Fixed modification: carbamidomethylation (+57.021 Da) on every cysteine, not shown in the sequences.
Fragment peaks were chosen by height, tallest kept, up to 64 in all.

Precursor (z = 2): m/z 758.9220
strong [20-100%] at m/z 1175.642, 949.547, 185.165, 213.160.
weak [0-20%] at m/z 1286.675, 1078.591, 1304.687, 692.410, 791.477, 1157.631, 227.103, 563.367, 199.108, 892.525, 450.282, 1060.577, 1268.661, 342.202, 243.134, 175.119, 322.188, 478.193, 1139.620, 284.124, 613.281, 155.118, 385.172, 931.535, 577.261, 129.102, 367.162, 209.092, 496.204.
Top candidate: VLEPEGTVEIKFR (0.99)
Mods: none | Molecular formula: C69H113N17O21 | Intensity explained: 95% | Bond coverage: 11 of 12 | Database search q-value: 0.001 | Cleavage: one end was not made by the enzyme | Order taken from the database: V1-L2
Fragment ions: y1 +R = 175.119 | y2 +F = 322.188 | y3 +K = 450.282 | y4 +I = 563.367 | y5 +E = 692.410 | y6 +V = 791.477 | y7 +T = 892.525 | y8 +G = 949.547 | y9 +E = 1078.591 | y10 +P = 1175.642 | y11 +E = 1304.687 | b2 +VL = 213.160 | b3 +E = 342.202 | y8-H2O = 931.535 | y9-H2O = 1060.577 | y10-H2O = 1157.631 | y11-H2O = 1286.675 | a2 = 185.165 | EP-CO internal = 199.108 | EP-H2O internal = 209.092 | EP internal = 227.103 | LE internal = 243.134 | PEG internal = 284.124 | PEGT internal = 385.172 | PEGTVE internal = 613.281

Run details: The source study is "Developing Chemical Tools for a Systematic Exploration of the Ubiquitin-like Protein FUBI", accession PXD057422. Biological source: Homo sapiens. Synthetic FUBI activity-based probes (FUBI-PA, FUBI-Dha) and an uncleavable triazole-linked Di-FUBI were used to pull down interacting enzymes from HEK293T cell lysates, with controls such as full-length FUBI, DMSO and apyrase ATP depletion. Sample conditions: strain: HEK293T; material: cell lysate pulldown; extract: neutravidin affinity pulldown. Digestion protease: trypsin. Measurements were performed with Orbitrap Exploris 480 as the instrument. The peak lists were processed by MaxQuant, which moves fragments of known charge to their 1+ m/z.